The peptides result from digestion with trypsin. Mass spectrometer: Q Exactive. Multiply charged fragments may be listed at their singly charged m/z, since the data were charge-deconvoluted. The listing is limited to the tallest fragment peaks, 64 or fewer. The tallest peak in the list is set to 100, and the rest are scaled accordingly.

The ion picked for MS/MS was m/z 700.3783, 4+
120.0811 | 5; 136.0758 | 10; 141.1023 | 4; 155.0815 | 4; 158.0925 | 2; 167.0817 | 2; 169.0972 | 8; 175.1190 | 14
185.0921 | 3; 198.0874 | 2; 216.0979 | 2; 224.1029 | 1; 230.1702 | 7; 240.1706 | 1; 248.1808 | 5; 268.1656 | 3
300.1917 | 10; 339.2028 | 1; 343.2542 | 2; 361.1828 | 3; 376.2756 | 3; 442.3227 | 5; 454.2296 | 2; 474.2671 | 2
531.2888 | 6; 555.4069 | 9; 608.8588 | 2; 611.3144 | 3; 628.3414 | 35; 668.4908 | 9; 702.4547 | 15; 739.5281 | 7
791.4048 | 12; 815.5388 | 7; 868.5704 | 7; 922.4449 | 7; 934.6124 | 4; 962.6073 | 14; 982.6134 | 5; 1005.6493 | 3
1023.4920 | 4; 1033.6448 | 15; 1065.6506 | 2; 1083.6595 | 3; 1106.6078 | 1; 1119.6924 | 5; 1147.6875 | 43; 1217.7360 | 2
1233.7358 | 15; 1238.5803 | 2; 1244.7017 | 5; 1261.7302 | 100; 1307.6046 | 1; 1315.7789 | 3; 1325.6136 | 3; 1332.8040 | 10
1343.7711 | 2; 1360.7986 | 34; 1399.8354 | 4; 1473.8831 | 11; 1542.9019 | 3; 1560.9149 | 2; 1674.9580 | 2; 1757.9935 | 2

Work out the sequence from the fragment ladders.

The precursor has m/z 700.3783 and charge 4+, which gives a neutral mass of 2797.484 Da.

For the y series, read from the C-terminus and start from water plus a proton (19.018):
y1 175.1190: +156.1012 = R
y(n) 361.1828: +186.0638 = a gap consistent with W, or A + D, or E + G
y(n) 474.2671: +113.0843 = L/I
y(n) 531.2888: +57.0217 = G
y(n) 628.3414: +97.0526 = P
y(n) 791.4048: +163.0634 = Y
y(n) 922.4449: +131.0401 = M
y(n) 1023.4920: +101.0471 = T
y(n) 1238.5803: +215.0883 = a gap consistent with N + T, or Q + S
y(n) 1325.6136: +87.0333 = S
Remainder from the last y ion to MH+: 1472.88 = residues left unassigned

From the N-terminus, the b series, with one proton (1.007) as its origin:
b2 702.4547: +701.4474 = a gap consistent with D + K(+229.16), after taking off the terminal +229.16
b3 815.5388: +113.0841 = L/I
b4 962.6073: +147.0685 = F
b5 1033.6448: +71.0375 = A
b6 1147.6875: +114.0427 = N
b7 1261.7302: +114.0427 = N
b8 1360.7986: +99.0684 = V
b9 1473.8831: +113.0845 = L/I
b10 1560.9149: +87.0318 = S
b(n) 1674.9580: +114.0431 = tentatively N, or G + G

Across the two ladders, b 1674.9580 to the complement of y 1023.4920: 101.05 = T

What the steps support is [701.4474]LFANNVLS[114.0431]TTMYPGL[186.0638]R; they leave the rest open. Each L may be isoleucine.

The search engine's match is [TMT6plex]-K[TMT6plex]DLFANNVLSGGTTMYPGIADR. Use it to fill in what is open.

701.4474: [TMT6plex]-K[TMT6plex]D, 701.448 by calculation
114.0431: GG, 114.043 by calculation
186.0638: AD, 186.064 by calculation
The whole peptide comes to 2797.484 Da, against 2797.484 measured.

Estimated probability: 0.99
Fragment matches:
- 1261.7302: b7
- 1147.6875: b6
- 628.3414: y6
- 1360.7986: b8
- 1033.6448: b5
- 1233.7358: a7
- 702.4547: b2
- 962.6073: b4
- 175.1190: y1
- 791.4048: y7
- 1473.8831: b9
- 300.1917: int VLS
- 1332.8040: a8
- 136.0758: immonium Y
- 922.4449: y8
- 230.1702: intact tag
- 815.5388: b3
- 531.2888: y5
- 120.0811: immonium F
- 1119.6924: a6
- 1244.7017: b7-NH3
- 934.6124: a4
- 1023.4920: y9
- 155.0815: int PG
- 1325.6136: y13
- 361.1828: y3
- 268.1656: int PGI
- 611.3144: y6-NH3
- 1542.9019: b10-H2O
- 1005.6493: a5
- 454.2296: int PGIAD
- 1560.9149: b10
- 1343.7711: b8-NH3
- 1757.9935: b13-H2O
- 1674.9580: b12
- 158.0925: y1-NH3
- 474.2671: y4
- 198.0874: int GGT-H2O
- 1238.5803: y12
- 216.0979: int GGT
- 339.2028: int PGIA
- 1307.6046: y13-H2O